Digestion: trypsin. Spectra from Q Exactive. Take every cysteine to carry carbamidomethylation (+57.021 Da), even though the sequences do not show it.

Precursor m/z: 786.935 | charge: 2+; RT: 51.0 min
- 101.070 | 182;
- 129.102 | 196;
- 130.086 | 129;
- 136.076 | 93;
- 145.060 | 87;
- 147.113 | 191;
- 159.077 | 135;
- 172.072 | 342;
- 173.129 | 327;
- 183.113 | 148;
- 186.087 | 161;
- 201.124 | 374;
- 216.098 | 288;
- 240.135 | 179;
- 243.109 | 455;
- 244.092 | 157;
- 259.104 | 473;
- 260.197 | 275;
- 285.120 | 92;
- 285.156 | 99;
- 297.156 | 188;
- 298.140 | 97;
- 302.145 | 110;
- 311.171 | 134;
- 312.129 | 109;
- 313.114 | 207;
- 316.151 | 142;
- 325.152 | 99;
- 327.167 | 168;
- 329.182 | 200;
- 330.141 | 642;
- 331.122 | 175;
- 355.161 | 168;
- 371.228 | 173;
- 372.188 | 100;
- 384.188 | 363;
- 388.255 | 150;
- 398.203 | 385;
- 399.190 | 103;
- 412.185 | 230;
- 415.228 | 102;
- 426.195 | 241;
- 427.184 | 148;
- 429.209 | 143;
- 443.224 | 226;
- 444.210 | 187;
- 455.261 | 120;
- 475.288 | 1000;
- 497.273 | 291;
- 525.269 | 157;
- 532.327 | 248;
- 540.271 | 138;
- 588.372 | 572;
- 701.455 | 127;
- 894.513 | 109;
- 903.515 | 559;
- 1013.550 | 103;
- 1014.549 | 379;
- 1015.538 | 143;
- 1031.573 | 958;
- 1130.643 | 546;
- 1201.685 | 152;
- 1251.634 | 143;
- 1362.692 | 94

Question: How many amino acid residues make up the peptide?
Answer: Residue count: 15.

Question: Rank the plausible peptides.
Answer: LSGNAVQDSIISQLK, confident

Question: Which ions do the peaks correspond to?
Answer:
147.113: y1
260.197: y2
388.255: y3
475.288: y4
588.372: y5
701.455: y6
903.515: y8
1031.573: y9
1130.643: y10
1201.685: y11
201.124: b2
372.188: b4
443.224: b5
129.102: y1-H2O
130.086: y1-NH3
371.228: y3-NH3
1014.549: y9-NH3
183.113: b2-H2O
240.135: b3-H2O
355.161: b4-NH3
426.195: b5-NH3
525.269: b6-NH3
173.129: a2
415.228: a5
145.060: SG internal
172.072: GN internal
186.087: NA internal
216.098: SQ internal
243.109: GNA internal
244.092: QD internal
259.104: SGN internal
285.156: NAV internal
298.140: DSI-H2O internal
311.171: ISQ-H2O internal
313.114: QDS-H2O internal
316.151: DSI internal
329.182: ISQ internal
330.141: SGNA internal
331.122: QDS internal
444.210: QDSI internal
101.070: immonium Q

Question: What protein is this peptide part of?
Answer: Outer membrane protein beta-barrel domain-containing protein (TPE_2784, S6A5C7, Treponema pedis), residues 35 to 49.

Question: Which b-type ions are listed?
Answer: b2, b4 and b5.

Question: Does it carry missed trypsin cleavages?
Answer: None were missed.